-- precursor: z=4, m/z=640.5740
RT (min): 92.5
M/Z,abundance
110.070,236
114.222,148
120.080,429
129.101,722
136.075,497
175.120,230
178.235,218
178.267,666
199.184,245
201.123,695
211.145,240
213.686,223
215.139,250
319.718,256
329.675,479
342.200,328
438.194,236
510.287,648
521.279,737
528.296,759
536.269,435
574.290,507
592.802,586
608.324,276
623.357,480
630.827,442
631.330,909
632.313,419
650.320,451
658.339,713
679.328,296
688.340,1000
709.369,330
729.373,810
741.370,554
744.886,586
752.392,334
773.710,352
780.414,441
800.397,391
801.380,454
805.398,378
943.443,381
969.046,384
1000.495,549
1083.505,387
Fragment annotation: 175.120 -> y1 +R | 521.279 -> y5 | 658.339 -> y6 +H | 329.675 -> y6²⁺ | 729.373 -> y7 +A | 1000.495 -> y10 +S(fo)GV | 574.290 -> y11²⁺ +F | 630.827 -> y12²⁺ +L | 688.340 -> y13²⁺ +D | 744.886 -> y14²⁺ +L | 608.324 -> b5 | 780.414 -> b7 +AT | 536.269 -> b9²⁺ +YQ | 592.802 -> b10²⁺ +L | 650.320 -> b11²⁺ +D | 679.328 -> y13-H2O²⁺ | 800.397 -> y15-NH3²⁺ | 342.200 -> int. LDL | 110.070 -> immonium H | 120.080 -> immonium F | 136.075 -> immonium Y
First choice: LKDNHATYQLDLFS(fo)GVAHGFAAR [85%]
Monoisotopic mass: 2558.2666 Da
Matched intensity: 49%
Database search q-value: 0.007
Residues whose order the peaks leave open: L1-H5, A6-T7, Y8-Q9, S14-V16, G19-A22

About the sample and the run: Yeast (Saccharomyces cerevisiae) strains expressing HA-tagged Tom40 or a Tom40-18 variant were compared with a pdr5-deletion strain carrying the empty p426-ADH vector, four replicates each. The design likely probes proteins associated with the mitochondrial outer membrane translocase Tom40. Conditions of this sample: organism: Saccharomyces cerevisiae. Digestion enzyme: trypsin. Dissociation method: HCD.